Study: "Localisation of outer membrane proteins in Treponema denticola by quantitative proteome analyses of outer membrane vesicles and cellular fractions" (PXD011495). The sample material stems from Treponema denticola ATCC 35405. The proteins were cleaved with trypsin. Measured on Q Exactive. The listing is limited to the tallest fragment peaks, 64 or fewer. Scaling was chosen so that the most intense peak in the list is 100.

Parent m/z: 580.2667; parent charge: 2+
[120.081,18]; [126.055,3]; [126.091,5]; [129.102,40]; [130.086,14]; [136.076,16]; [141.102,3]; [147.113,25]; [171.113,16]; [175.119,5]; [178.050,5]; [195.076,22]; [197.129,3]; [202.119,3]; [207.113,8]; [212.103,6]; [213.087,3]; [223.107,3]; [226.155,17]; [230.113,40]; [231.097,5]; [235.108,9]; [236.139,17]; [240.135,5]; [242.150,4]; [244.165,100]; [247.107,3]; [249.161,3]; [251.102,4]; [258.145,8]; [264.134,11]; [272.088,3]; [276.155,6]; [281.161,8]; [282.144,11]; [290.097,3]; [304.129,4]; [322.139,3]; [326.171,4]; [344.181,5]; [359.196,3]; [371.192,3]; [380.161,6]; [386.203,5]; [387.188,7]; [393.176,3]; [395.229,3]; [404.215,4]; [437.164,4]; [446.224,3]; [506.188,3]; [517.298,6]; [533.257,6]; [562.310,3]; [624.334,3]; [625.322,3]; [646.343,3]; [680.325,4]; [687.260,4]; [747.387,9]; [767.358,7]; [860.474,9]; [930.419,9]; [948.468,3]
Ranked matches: {"TQYSFSSDPK": "99%"}
PTMs: none | Precursor mass error: -0.4 ppm | Protein match: Formate--tetrahydrofolate ligase (fhs, Q73RR6)
Assignments:
120.081,imm. F
129.102,y1-H2O
130.086,y1-NH3
136.076,imm. Y
147.113,y1
202.119,a2
207.113,int SF-CO
212.103,b2-H2O
213.087,b2-NH3
223.107,int YS-CO
226.155,y2-H2O
230.113,b2
235.108,int SF
244.165,y2
251.102,int YS
272.088,int SSD-H2O
290.097,int SSD
304.129,int SFS-H2O
322.139,int SFS
359.196,y3
393.176,b3
437.164,int FSSD
446.224,y4
533.257,y5
680.325,y6
767.358,y7
930.419,y8